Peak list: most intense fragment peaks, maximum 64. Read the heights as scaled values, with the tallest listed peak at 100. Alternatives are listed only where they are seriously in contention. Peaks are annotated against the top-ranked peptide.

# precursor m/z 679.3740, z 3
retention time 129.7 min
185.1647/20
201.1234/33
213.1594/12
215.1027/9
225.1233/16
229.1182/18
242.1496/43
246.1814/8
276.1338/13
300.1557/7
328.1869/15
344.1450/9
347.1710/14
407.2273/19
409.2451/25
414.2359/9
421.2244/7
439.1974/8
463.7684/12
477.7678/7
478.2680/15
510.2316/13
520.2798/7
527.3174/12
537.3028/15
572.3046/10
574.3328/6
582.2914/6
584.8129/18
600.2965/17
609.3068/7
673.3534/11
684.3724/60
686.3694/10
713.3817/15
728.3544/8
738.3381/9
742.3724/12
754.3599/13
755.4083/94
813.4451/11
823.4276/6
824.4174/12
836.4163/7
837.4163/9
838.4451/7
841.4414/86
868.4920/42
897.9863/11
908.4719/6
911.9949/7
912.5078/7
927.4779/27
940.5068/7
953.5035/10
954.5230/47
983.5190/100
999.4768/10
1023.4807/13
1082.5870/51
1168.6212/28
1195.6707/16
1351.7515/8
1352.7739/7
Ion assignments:
int. VI-CO: 185.16
int. DI-CO: 201.12
int. VI: 213.16
int. VD: 215.10
b2-NH3: 225.12
int. DI: 229.12
b2: 242.15
y2: 246.18
int. FQ: 276.13
int. DIA: 300.16
int. IVD: 328.19
int. AFQ: 347.17
y3: 409.25
int. KEGV: 414.24
b8^2: 421.22
int. FQY: 439.20
b9^2: 477.77
int. AFQY: 510.23
y4-NH3: 520.28
y4: 537.30
b11^2: 584.81
y5: 684.37
b7: 742.37
y6: 755.41
a8: 813.45
b8-H2O: 823.43
b8-NH3: 824.42
b8: 841.44
y7: 868.49
y16^2: 897.99
y17-NH3^2: 953.50
b9: 954.52
y8: 983.52
y9: 1082.59
b11: 1168.62
y10: 1195.67
y12: 1351.75
Hits:
- IQGEKEGVIVDIAFQYVK (99%)
PTMs: none
Molecular formula: C94H150N22O28
Monoisotopic mass: 2035.0990 Da
Precursor mass error: +0.6 ppm
Intensity explained: 76%
Bonds covered: 12 of 17
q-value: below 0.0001

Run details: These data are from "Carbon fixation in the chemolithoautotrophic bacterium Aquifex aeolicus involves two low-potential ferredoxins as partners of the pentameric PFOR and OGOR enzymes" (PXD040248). Sample: Aquifex aeolicus. enzyme=trypsin. The instrument was Q Exactive, and the fragmentation method was HCD.